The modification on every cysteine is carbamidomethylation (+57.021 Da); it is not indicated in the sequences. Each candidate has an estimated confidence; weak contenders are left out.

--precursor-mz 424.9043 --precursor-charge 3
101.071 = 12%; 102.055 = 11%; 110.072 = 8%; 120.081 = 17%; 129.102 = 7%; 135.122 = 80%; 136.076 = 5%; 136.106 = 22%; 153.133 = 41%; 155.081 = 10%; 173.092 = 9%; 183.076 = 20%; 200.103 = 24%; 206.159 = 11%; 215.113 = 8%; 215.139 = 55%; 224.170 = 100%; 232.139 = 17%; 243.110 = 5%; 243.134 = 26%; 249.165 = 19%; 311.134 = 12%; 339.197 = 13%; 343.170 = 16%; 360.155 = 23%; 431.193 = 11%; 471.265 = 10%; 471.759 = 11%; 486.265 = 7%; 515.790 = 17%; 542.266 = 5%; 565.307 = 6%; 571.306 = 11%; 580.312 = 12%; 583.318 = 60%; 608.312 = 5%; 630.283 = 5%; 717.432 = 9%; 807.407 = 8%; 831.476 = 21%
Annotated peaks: imm(Q) 101.07; imm(E) 102.06; imm(F) 120.08; y1-H2O 135.12; y1-NH3 136.11; y1 153.13; internal AQ 200.10; y2-H2O 206.16; internal QN-CO 215.11; a2 215.14; y2 224.17; internal QN 243.11; b2 243.13; internal NK[+6.0201] 249.17; y3 339.20; internal PFD 360.16; internal PFDA 431.19; y8-H2O 2+ 471.27; y8-NH3 2+ 471.76; y4 486.27; y9 2+ 515.79; y5-H2O 565.31; y10-H2O 2+ 571.31; y10 2+ 580.31; y5 583.32; y6 717.43; y7 831.48
Candidates:
1) IEAQNK[+6.0201]PFDAK[+6.0201], probability 99%
Modified residues: a heavy SILAC label on K6 and a heavy SILAC label on K11; Precursor mass error: -0.1 ppm; Stretches of unproven order: A3-Q4

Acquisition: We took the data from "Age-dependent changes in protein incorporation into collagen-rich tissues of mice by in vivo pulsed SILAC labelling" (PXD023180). The sample derives from Mus musculus. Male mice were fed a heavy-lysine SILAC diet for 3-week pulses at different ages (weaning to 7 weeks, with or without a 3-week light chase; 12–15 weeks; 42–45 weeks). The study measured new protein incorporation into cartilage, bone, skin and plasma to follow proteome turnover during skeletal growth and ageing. Digest: trypsin. Fragmentation by HCD.